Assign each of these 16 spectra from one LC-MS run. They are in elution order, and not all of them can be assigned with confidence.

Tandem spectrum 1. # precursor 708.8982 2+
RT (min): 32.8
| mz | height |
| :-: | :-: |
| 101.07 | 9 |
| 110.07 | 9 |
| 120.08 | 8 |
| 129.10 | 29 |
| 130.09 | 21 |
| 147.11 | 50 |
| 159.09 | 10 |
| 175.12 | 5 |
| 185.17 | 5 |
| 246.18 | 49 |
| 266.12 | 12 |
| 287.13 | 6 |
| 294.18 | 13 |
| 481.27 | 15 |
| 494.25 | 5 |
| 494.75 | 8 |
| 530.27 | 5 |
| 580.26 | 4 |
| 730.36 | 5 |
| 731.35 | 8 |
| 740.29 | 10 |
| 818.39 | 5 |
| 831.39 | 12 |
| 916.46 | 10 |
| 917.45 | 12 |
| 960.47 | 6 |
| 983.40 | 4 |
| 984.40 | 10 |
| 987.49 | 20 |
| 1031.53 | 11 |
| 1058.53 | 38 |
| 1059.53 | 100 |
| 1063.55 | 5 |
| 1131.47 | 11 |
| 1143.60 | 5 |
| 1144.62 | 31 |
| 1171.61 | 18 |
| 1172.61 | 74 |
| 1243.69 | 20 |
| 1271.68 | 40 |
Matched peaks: 147.11 y1 | 246.18 y2 | 730.36 b6 | 916.46 b8 | 987.49 b9 | 494.25 b9^2+ | 1058.53 b10 | 1171.61 b11 | 129.10 y1-H2O | 130.09 y1-NH3
Top candidate: VVRP(+15.99)M(+15.99)DSVAAIVK (favoured)

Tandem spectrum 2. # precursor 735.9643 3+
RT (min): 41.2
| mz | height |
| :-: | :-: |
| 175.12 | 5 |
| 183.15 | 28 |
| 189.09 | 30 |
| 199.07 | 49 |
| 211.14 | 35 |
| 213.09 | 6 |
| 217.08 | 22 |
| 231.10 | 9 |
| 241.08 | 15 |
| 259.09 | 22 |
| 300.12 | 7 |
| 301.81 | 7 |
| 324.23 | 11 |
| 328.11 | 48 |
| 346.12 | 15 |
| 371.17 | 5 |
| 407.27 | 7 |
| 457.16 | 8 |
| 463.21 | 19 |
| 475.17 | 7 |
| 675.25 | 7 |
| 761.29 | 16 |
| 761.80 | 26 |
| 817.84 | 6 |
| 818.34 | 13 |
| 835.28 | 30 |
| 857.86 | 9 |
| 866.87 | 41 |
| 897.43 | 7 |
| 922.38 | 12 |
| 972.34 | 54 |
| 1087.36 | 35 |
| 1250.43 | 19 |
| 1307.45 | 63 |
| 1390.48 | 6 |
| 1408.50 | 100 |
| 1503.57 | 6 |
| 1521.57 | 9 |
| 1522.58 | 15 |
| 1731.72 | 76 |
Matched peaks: 175.12 y1 | 463.21 y3 | 675.25 y5 | 835.28 y6 | 972.34 y7 | 1087.36 y8 | 1250.43 y9 | 1307.45 y10 | 1408.50 y11 | 1521.57 y12 | 761.29 y12^2+ | 817.84 y13^2+ | 1731.72 y14 | 217.08 b2 | 346.12 b3 | 475.17 b4 | 1390.48 y11-H2O | 1503.57 y12-H2O | 857.86 y14-NH3^2+ | 922.38 y15-NH3^2+ | 199.07 b2-H2O | 328.11 b3-H2O | 457.16 b4-H2O | 189.09 a2 | 183.15 internal PL-CO | 211.14 internal PL | 213.09 internal TE-H2O | 231.10 internal TE | 241.08 internal EE-H2O | 259.09 internal EE | 324.23 internal PLL | 1522.58 y12 isotope
Top candidate: DTEEPLLTGYDHC(+57.02)D(-18.01)DC(+57.02)QR (uncertain) or DTEEPLLTGYDHC(+57.02)DD(-18.01)C(+57.02)QR (uncertain)
Too few site-determining ions to place the modification firmly.
Protein match: CENP-V/GFA domain-containing protein (SMACR_06573, A0A8S8ZSD7)
Protein positions: 18-35
Organism: Sordaria macrospora

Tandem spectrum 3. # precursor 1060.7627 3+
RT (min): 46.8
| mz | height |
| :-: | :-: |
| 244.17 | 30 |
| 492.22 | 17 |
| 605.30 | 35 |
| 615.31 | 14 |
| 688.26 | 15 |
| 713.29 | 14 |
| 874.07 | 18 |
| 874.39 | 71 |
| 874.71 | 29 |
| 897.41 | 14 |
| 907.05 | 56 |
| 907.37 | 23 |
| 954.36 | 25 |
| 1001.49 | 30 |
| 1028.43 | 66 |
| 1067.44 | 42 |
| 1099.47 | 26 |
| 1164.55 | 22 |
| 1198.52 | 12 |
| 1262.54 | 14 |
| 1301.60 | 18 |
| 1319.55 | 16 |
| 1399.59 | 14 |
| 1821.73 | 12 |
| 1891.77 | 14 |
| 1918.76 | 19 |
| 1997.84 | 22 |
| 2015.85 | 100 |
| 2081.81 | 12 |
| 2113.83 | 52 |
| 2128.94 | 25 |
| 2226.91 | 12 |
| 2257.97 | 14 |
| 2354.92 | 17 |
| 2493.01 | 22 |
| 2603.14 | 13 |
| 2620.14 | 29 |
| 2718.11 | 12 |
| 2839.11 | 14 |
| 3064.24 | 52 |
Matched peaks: 244.17 y2 | 713.29 y7 | 897.41 y9 | 1099.47 y11 | 1262.54 y12 | 1399.59 y13 | 2113.83 y20 | 2226.91 y21 | 2493.01 y23 | 2718.11 y26 | 688.26 b7 | 954.36 b9 | 1067.44 b10 | 1918.76 b18 | 2081.81 b19 | 2354.92 b22 | 615.31 y7-H3PO4 | 1001.49 y11-H3PO4 | 1164.55 y12-H3PO4 | 2015.85 y20-H3PO4 | 2128.94 y21-H3PO4 | 2257.97 y22-H3PO4 | 2620.14 y26-H3PO4 | 492.22 internal PGAHE | 605.30 internal PGAHEL
Top candidate: DTMDPGAHELPGSDNEDHYSDAISGSAS(+79.97)PK (uncertain) or DTMDPGAHELPGSDNEDHYSDAISGS(+79.97)ASPK (outside chance) or DTMDPGAHELPGSDNEDHYSDAIS(+79.97)GSASPK (outside chance)
Too few site-determining ions to place the modification firmly.
Protein match: Uncharacterized protein (SMACR_00628, A0A8S8ZR78)
Protein positions: 15-44
Organism: Sordaria macrospora

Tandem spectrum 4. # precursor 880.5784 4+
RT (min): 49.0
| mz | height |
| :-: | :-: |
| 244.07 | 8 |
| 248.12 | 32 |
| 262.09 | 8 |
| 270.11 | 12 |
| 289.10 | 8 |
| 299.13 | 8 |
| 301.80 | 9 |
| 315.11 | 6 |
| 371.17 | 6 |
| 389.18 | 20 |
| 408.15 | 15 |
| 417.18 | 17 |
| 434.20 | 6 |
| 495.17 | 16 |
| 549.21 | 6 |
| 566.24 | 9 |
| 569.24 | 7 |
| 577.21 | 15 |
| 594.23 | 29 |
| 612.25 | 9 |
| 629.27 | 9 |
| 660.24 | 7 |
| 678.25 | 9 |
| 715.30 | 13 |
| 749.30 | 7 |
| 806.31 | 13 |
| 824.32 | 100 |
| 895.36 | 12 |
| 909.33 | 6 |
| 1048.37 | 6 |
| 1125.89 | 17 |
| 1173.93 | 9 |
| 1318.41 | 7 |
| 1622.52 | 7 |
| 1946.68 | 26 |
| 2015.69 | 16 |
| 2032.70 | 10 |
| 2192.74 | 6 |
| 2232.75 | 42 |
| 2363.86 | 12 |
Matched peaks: 248.12 y2 | 408.15 y3 | 612.25 y5 | 824.32 y7 | 895.36 y8 | 289.10 b2 | 629.27 b6 | 1048.37 b10 | 909.33 b16^2+ | 1946.68 b17 | 1125.89 b20^2+ | 2363.86 b21 | 594.23 y5-H2O | 806.31 y7-H2O | 2015.69 b18-H2O | 2232.75 b20-H2O | 1173.93 b21-NH3^2+ | 244.07 internal C(+57.02)T-H2O | 262.09 internal C(+57.02)T | 270.11 internal PDG | 315.11 internal C(+57.02)GP | 417.18 internal PDGF | 577.21 internal PDGFC(+57.02) | 678.25 internal PDGFC(+57.02)T
Top candidate: QC(+57.02)GPSVC(+57.02)SGDTPHC(+57.02)C(+57.02)NESC(+57.02)GIC(+57.02)TAPDGFC(+57.02)TQ (probable)
Protein match: Uncharacterized protein (SMACR_01548, A0A8S9A1K7)
Protein positions: 140-170
Organism: Sordaria macrospora
Termini: one end was not made by the enzyme
Stretches of unproven order: Q1-C2, G3-V6, C7-D10, T11-N16, S18-G20, C22-T23, P25-D26, G27-F28, T30-Q31

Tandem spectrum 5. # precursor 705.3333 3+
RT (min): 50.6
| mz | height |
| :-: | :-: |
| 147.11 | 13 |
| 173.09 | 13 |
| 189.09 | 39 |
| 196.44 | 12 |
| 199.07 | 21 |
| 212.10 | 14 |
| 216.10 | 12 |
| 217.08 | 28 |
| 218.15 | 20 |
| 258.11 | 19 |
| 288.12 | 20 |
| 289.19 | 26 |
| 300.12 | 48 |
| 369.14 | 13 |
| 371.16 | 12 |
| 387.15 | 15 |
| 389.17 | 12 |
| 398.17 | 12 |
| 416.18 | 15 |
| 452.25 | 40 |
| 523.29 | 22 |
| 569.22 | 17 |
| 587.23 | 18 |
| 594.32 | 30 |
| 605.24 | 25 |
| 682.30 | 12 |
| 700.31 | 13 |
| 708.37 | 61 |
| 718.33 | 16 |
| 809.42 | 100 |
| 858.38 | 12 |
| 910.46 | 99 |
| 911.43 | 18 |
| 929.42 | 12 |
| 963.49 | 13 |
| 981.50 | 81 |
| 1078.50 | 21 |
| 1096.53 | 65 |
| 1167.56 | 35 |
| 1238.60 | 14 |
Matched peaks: 147.11 y1 | 218.15 y2 | 289.19 y3 | 452.25 y4 | 523.29 y5 | 594.32 y6 | 708.37 y7 | 809.42 y8 | 910.46 y9 | 981.50 y10 | 1096.53 y11 | 1167.56 y12 | 1238.60 y13 | 217.08 b2 | 605.24 b6 | 718.33 b7 | 963.49 y10-H2O | 1078.50 y11-H2O | 199.07 b2-H2O | 300.12 b3-H2O | 387.15 b4-H2O | 587.23 b6-H2O | 700.31 b7-H2O | 858.38 b9-H2O | 929.42 b10-H2O | 189.09 a2 | 173.09 internal TA | 216.10 internal TN | 258.11 internal AAN(+0.98) | 288.12 internal SEA | 389.17 internal TSEA
Top candidate: DTTSEALGTAAN(+0.98)ATTNAAYAAK (secure)
Protein match: Uncharacterized protein (SMACR_06292, A0A8S8ZWH9)
Protein positions: 392-413
Organism: Sordaria macrospora
Stretches of unproven order: D1-T2, T3-A6, G8-T9

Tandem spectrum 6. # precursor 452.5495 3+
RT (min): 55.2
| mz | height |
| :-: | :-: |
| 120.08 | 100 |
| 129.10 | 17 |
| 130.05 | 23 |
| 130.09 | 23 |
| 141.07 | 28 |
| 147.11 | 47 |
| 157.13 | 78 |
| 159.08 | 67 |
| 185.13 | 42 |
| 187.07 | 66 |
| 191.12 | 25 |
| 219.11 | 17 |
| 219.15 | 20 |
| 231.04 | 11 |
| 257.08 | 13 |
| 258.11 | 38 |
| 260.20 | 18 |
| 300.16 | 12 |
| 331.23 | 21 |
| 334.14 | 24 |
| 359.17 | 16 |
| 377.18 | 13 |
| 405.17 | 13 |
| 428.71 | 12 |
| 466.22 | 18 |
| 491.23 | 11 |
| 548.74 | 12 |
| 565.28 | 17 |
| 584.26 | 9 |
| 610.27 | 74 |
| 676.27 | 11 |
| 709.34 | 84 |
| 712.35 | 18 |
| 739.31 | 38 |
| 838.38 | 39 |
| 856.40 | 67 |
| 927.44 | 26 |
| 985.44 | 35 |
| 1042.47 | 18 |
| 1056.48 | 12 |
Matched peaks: 147.11 y1 | 260.20 y2 | 331.23 y3 | 739.31 y4 | 838.38 y5 | 985.44 y6 | 1056.48 y7 | 185.13 b2 | 300.16 b3 | 129.10 y1-H2O | 130.09 y1-NH3 | 157.13 a2 | 258.11 internal ADA | 334.14 internal DAF | 405.17 internal ADAF | 120.08 imm F
Top candidate: IADAFVC(+305.07)ALK (probable)
Protein match: Phosphoacetylglucosamine mutase (SMACR_05188, A0A8S8ZSI7)
Protein positions: 197-206
Organism: Sordaria macrospora
Stretches of unproven order: I1-A2

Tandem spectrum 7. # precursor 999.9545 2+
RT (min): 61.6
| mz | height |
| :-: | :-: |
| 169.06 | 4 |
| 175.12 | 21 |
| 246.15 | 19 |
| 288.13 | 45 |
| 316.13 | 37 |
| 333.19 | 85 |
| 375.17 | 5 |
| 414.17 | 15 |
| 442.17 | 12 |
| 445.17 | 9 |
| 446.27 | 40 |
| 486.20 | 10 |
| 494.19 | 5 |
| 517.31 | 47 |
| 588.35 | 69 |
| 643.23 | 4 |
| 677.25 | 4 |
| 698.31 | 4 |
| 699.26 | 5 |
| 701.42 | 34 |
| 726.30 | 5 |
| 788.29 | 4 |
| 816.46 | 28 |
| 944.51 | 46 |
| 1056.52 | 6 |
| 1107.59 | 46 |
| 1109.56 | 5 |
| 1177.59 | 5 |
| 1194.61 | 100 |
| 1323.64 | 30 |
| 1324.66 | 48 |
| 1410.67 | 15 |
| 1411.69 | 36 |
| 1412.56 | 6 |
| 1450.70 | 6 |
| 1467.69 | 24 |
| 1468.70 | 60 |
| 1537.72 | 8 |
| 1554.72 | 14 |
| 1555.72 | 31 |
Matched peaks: 175.12 y1 | 246.15 y2 | 333.19 y3 | 446.27 y4 | 517.31 y5 | 588.35 y6 | 701.42 y7 | 816.46 y8 | 944.51 y9 | 1107.59 y10 | 1194.61 y11 | 1323.64 y12 | 1410.67 y13 | 1467.69 y14 | 1554.72 y15 | 169.06 b2 | 316.13 b3 | 445.17 b4 | 1177.59 y11-NH3 | 1450.70 y14-NH3 | 1537.72 y15-NH3 | 288.13 a3 | 494.19 internal SYQD
Top candidate: D(-18.01)AFESGSESYQDIAALSAR (probable)
Protein match: Glutaminase A (SMACR_02525, A0A8S8ZQD4)
Protein positions: 350-368
Organism: Sordaria macrospora
Stretches of unproven order: D1-A2

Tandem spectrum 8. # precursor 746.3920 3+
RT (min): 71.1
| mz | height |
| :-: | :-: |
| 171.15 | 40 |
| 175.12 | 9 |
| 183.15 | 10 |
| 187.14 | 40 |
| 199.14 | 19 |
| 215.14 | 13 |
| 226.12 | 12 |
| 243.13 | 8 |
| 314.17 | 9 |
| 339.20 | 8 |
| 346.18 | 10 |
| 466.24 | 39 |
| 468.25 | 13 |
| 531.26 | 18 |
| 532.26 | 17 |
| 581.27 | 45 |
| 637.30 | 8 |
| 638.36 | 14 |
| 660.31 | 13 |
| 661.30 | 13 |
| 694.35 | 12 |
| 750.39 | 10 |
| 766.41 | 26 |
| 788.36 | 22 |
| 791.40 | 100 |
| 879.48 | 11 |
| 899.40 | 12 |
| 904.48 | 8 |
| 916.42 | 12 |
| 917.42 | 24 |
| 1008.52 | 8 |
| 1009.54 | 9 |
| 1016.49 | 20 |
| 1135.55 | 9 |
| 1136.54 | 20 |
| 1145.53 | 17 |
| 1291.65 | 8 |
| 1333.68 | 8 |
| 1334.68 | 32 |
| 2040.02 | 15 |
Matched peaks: 175.12 y1 | 466.24 y4 | 581.27 y5 | 694.35 y6 | 791.40 y7 | 904.48 y8 | 199.14 b2 | 314.17 b3 | 1333.68 b12 | 171.15 a2 | 215.14 internal LE-CO | 243.13 internal LE | 468.25 internal QEIP
Top candidate: VVDANVVHLEQEIPLN(+0.98)GSFR (probable)
Protein match: Phenol 2-monooxygenase (SMACR_06784, A0A8S8ZNQ0)
Protein positions: 470-489
Organism: Sordaria macrospora
Stretches of unproven order: A4-E12, G17-F19

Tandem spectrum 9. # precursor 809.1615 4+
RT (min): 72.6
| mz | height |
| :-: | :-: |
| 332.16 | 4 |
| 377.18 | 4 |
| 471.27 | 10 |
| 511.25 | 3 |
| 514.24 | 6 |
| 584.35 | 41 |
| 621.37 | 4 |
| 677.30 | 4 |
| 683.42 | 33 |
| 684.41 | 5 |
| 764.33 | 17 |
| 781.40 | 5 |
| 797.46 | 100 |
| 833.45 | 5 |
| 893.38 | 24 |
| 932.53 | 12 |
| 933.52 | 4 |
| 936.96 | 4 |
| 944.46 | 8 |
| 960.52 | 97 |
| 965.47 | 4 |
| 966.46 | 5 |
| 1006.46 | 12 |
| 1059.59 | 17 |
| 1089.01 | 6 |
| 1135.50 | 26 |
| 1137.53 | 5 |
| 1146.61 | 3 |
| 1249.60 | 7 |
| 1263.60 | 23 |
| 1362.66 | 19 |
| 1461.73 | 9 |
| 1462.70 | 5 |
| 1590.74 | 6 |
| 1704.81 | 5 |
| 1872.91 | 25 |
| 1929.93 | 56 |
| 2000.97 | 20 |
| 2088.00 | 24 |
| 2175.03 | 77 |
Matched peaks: 514.24 y5 | 677.30 y6 | 764.33 y7 | 893.38 y8 | 1006.46 y9 | 1135.50 y10 | 1263.60 y11 | 1362.66 y12 | 1461.73 y13 | 1704.81 y15 | 1872.91 y17 | 936.96 y17^2+ | 1929.93 y18 | 965.47 y18^2+ | 2000.97 y19 | 2088.00 y20 | 2175.03 y21 | 471.27 b5 | 584.35 b6 | 683.42 b7 | 797.46 b8 | 960.52 b9 | 1059.59 b10 | 932.53 a9 | 377.18 internal VNY | 511.25 internal PANEV
Top candidate: RGASVIVNYVSSAGPANEVVKEIESYN(-17.03)NGAR (outside chance) or RGASVIVNYVSSAGPANEVVKEIESYNN(-17.03)GAR (outside chance)
Too few site-determining ions to place the modification firmly.

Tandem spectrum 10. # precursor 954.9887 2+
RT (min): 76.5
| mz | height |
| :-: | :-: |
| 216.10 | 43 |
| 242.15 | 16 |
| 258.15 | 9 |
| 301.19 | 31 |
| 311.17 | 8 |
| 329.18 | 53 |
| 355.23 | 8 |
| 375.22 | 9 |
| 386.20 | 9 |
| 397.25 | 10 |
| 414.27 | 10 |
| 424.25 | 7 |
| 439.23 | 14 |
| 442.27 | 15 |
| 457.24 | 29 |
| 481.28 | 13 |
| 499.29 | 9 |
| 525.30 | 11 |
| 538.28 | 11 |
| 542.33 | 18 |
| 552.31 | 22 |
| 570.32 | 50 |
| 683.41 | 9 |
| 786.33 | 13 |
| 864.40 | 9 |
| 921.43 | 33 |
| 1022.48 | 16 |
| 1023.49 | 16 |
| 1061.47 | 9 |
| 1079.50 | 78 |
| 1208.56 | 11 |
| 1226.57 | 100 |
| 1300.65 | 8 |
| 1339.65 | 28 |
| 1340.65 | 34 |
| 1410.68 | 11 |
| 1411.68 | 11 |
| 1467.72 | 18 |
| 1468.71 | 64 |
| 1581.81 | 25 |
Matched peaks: 375.22 y3 | 538.28 y4 | 864.40 y8 | 921.43 y9 | 1022.48 y10 | 1079.50 y11 | 1226.57 y12 | 1339.65 y13 | 1410.68 y14 | 1467.72 y15 | 216.10 b3 | 329.18 b4 | 442.27 b5 | 499.29 b6 | 570.32 b7 | 683.41 b8 | 1300.65 b15 | 258.15 y2-H2O | 1208.56 y12-H2O | 311.17 b4-H2O | 424.25 b5-H2O | 481.28 b6-H2O | 552.31 b7-H2O | 301.19 a4 | 414.27 a5 | 542.33 a7 | 242.15 internal GAI | 355.23 internal GAIL | 1340.65 y13 isotope | 1411.68 y14 isotope
Top candidate: SGAILGAIFGTGTN(-17.03)GAYVEK (favoured)

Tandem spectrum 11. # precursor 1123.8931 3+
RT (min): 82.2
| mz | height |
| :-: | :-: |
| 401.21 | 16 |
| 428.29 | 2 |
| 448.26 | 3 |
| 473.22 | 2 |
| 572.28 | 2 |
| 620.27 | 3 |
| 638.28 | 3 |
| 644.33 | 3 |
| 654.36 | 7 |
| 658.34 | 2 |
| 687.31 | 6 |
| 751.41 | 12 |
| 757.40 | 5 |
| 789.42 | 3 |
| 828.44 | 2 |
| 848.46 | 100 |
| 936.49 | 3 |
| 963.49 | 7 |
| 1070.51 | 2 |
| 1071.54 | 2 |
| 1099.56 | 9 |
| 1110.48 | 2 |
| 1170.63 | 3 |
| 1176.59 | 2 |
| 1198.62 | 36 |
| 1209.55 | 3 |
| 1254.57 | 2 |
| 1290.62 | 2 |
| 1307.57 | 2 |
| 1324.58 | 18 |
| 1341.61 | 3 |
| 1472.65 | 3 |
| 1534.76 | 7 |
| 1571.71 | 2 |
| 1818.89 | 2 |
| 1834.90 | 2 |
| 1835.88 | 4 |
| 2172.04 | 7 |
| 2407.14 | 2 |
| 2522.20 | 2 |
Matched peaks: 401.21 y3 | 654.36 y6 | 751.41 y7 | 848.46 y8 | 963.49 y9 | 1176.59 y11 | 1534.76 y14 | 2172.04 y21 | 789.42 b8 | 936.49 b9 | 1099.56 b10 | 1198.62 b11 | 2522.20 b24 | 1170.63 a11 | 448.26 internal PPPGV | 473.22 internal PFNN | 572.28 internal PFNNV | 658.34 internal PLHFY | 687.31 internal PFNNVD | 757.40 internal PLHFYV
Top candidate: GDVVAPLHFYVPPTD(-18.01)GSTPFNNVDPPPGVPER (outside chance) or GDVVAPLHFYVPPTDGS(-18.01)TPFNNVDPPPGVPER (outside chance)
Too few site-determining ions to place the modification firmly.

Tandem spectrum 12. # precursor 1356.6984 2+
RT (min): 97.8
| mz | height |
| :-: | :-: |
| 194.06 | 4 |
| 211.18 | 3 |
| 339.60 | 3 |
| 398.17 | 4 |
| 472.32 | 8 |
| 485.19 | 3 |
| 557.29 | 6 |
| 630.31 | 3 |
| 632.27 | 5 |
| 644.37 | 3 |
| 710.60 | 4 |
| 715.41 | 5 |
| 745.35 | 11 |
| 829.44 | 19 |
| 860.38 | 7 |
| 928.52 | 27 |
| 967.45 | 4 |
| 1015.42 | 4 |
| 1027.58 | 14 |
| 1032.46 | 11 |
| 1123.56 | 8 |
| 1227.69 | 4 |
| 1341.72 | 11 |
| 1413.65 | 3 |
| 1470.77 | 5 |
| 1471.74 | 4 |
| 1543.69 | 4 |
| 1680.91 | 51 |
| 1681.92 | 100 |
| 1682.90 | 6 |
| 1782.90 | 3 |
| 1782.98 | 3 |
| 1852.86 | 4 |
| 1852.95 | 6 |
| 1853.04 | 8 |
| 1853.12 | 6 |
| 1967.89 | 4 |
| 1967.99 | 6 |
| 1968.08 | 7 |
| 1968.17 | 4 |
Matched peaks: 472.32 y4 | 644.37 y6 | 715.41 y7 | 829.44 y8 | 928.52 y9 | 1027.58 y10 | 1227.69 y12 | 1341.72 y13 | 1470.77 y14 | 1680.91 y16 | 1853.04 y18 | 1967.99 y19 | 485.19 b5 | 632.27 b6 | 745.35 b7 | 860.38 b8 | 1032.46 b10 | 1015.42 b10-NH3 | 1681.92 y16 isotope
Top candidate: SPN(+0.98)GQFIDATPIENTVVVNAGDLLAR (probable) or SPNGQ(+0.98)FIDATPIENTVVVNAGDLLAR (outside chance)
Too few site-determining ions to place the modification firmly.
Protein match: Fe2OG dioxygenase domain-containing protein (SMACR_02180, A0A8S8ZYS7)
Protein positions: 235-260
Organism: Sordaria macrospora
Stretches of unproven order: S1-Q5, A9-T10, P11-I12, T15-V16, G21-D22, L23-R26

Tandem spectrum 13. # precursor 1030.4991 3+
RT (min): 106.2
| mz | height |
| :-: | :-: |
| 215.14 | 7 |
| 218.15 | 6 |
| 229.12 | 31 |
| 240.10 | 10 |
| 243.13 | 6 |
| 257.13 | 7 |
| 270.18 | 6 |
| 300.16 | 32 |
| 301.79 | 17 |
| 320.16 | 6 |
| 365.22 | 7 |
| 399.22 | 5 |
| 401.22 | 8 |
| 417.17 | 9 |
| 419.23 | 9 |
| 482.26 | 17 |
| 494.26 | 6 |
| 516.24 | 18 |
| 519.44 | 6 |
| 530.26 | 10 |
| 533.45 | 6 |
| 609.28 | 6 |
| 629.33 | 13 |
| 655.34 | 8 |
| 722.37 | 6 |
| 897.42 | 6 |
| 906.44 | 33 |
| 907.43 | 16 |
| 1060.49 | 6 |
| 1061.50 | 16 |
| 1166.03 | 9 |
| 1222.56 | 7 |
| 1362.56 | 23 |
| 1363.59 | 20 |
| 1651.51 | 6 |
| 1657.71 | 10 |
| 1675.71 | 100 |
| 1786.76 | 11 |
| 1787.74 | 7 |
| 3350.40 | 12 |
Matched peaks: 218.15 y2 | 365.22 y3 | 494.26 y4 | 609.28 y5 | 722.37 y6 | 1061.50 y8 | 1675.71 y14 | 229.12 b2 | 300.16 b3 | 906.44 y7-H2O | 907.43 y7-NH3 | 1657.71 y14-H2O | 1786.76 y15-NH3 | 530.26 b5-H2O | 629.33 b6-H2O | 215.14 internal LE-CO | 243.13 internal LE | 257.13 internal QQ | 270.18 internal VIG | 320.16 internal AFT | 399.22 internal GVLE | 419.23 internal AFTV
Top candidate: LDAFTVIGVLEQQPTDGEDHW(+15.99)LDEFAK (outside chance)

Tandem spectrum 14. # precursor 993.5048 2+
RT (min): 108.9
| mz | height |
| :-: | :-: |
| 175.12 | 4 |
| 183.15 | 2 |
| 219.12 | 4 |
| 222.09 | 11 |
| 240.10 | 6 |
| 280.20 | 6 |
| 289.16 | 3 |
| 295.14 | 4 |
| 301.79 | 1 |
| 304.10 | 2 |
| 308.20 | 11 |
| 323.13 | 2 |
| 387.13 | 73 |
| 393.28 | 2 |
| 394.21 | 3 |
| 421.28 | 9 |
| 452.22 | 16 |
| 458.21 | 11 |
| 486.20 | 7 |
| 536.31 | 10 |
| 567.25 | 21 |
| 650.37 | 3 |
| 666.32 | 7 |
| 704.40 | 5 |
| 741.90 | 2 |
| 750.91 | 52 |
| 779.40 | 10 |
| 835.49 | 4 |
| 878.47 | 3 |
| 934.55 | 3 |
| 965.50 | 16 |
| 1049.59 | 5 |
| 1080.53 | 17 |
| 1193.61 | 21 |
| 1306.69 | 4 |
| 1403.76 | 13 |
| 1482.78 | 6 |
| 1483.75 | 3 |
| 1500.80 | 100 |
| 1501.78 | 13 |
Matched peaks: 175.12 y1 | 289.16 y2 | 452.22 y3 | 567.25 y4 | 666.32 y5 | 779.40 y6 | 878.47 y7 | 965.50 y8 | 1080.53 y9 | 1193.61 y10 | 1306.69 y11 | 1403.76 y12 | 1500.80 y13 | 750.91 y13^2+ | 240.10 b2 | 387.13 b3 | 486.20 b4 | 741.90 y13-H2O^2+ | 222.09 b2-H2O | 323.13 b3-CH4SO | 458.21 a4 | 308.20 internal PPL | 421.28 internal PPLL | 536.31 internal PPLLD
Top candidate: (-18.01)-EQM(+15.99)VPPLLDSVLVDYNR (favoured)

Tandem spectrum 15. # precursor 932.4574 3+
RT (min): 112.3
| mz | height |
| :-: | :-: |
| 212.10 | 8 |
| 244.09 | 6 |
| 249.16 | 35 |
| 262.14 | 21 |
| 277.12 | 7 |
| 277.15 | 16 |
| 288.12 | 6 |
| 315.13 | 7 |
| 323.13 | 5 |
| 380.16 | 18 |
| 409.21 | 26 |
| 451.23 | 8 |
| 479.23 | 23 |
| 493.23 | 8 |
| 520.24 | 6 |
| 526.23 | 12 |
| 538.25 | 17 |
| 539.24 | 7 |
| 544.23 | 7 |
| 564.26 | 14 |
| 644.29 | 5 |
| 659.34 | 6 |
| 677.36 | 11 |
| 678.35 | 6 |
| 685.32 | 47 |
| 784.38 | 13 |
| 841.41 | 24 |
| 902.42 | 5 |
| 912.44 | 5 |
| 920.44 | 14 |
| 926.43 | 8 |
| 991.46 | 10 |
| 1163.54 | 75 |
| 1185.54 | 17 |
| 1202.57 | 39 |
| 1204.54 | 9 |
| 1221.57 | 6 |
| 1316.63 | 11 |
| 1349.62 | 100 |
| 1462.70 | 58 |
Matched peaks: 262.14 y2 | 409.21 y3 | 538.25 y4 | 685.32 y5 | 784.38 y6 | 841.41 y7 | 912.44 y8 | 1163.54 y11 | 1349.62 y12 | 1462.70 y13 | 277.15 b2 | 493.23 b4 | 564.26 b5 | 677.36 b6 | 920.44 b8 | 991.46 b9 | 520.24 y4-H2O | 659.34 b6-H2O | 902.42 b8-H2O | 1202.57 b11-H2O | 1316.63 b12-NH3 | 249.16 a2 | 244.09 internal NE | 277.12 internal FE | 288.12 internal TDA | 315.13 internal NEA | 323.13 internal N(-17.03)GPA
Top candidate: LYTDAINEAQTILWN(-17.03)GPAGVFEFDK (favoured)

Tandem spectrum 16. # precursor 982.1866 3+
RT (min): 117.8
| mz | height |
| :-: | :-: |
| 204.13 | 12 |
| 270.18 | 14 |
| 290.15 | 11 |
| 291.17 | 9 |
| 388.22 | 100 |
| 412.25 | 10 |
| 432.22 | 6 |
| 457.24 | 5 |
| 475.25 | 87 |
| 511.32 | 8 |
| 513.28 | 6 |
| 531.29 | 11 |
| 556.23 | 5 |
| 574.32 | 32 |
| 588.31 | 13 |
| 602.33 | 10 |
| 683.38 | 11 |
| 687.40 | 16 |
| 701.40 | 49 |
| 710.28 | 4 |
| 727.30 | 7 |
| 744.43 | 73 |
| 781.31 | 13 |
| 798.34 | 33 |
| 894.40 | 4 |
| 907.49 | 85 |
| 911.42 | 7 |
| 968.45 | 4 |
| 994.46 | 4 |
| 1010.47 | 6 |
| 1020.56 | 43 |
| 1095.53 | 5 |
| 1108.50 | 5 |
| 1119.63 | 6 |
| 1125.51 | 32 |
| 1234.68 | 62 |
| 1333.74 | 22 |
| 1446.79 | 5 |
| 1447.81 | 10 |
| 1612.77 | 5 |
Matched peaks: 204.13 y2 | 291.17 y3 | 388.22 y4 | 475.25 y5 | 574.32 y6 | 687.40 y7 | 744.43 y8 | 907.49 y9 | 1020.56 y10 | 1119.63 y11 | 1234.68 y12 | 1333.74 y13 | 1446.79 y14 | 270.18 b3 | 531.29 b5 | 588.31 b6 | 701.40 b7 | 457.24 y5-H2O | 513.28 b5-H2O | 683.38 b7-H2O | 290.15 internal VW(+3.99) | 432.22 internal W(+3.99)AGL | 556.23 internal PSQEN
Top candidate: AVVW(+3.99)AGLPSQENGNALVDVLYGLVSPSGK (probable)
Protein match: Beta-glucosidase cel3A (SMACR_05638, A0A8S8ZIP8)
Protein positions: 521-549
Organism: Sordaria macrospora
Stretches of unproven order: A1-V3, W4-A5, P8-A15, G28-K29

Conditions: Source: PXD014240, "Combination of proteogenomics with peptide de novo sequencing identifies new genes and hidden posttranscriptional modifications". The material is from Sordaria macrospora. Experimental condition: strain: R19027 (wild type); genotype: wild type; genome: PRJNA391581; material: mycelium; time: 7 days; medium: BMM liquid medium; method: trypsin digestion, pH 8. The proteins had been digested by trypsin.